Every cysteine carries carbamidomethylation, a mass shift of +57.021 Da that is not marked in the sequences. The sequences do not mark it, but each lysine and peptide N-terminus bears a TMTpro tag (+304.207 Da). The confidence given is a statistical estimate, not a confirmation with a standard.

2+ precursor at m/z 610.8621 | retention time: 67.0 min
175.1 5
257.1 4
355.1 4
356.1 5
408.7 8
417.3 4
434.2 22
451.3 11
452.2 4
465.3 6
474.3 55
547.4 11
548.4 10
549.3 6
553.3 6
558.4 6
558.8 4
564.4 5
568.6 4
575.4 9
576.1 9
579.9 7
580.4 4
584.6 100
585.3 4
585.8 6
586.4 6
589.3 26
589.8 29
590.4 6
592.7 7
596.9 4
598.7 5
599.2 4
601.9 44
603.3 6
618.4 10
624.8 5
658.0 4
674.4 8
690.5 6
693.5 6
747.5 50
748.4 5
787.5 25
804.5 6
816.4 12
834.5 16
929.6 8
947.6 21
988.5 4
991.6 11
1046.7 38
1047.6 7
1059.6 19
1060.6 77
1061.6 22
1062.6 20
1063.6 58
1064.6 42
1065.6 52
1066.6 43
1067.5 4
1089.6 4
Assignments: y1 = 175.1, y2-NH3 = 257.1, b1 = 434.2, y4 = 474.3, b2 = 547.4, y5-NH3 = 586.4, p-H2O++ = 601.9, y5 = 603.3, b3 = 618.4, y6 = 674.4, b4 = 747.5, b4 isotope = 748.4, y7 = 787.5, b5-H2O = 816.4, b5 = 834.5, b6-H2O = 929.6, b6 = 947.6, b7 = 1046.7, b7 isotope = 1047.6
Best hit: ELAESLVR
ID confidence: 99%
Could also be: -
Molecular formula: C47[13C]7H94N12[15N]2O17 | Theoretical neutral mass: 1219.7097 Da | Matched intensity: 34% | Bond coverage: 7 of 7 | Source protein: Lactate 2-monooxygenase (KY5_0994, A0A291Q327) | Taxon: Streptomyces formicae | Observed mass: 1219.710 Da | Order taken from the database: none

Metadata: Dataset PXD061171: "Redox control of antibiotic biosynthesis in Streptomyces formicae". Taxon: Streptomyces formicae. Recorded for this sample: material: whole-cell biomass; medium: SFM agar; time: 5 days growth. The protease here was trypsin. Instrument used: Orbitrap Eclipse. Fragmentation used: CID. Expect fragment mass errors of up to 0.5 m/z.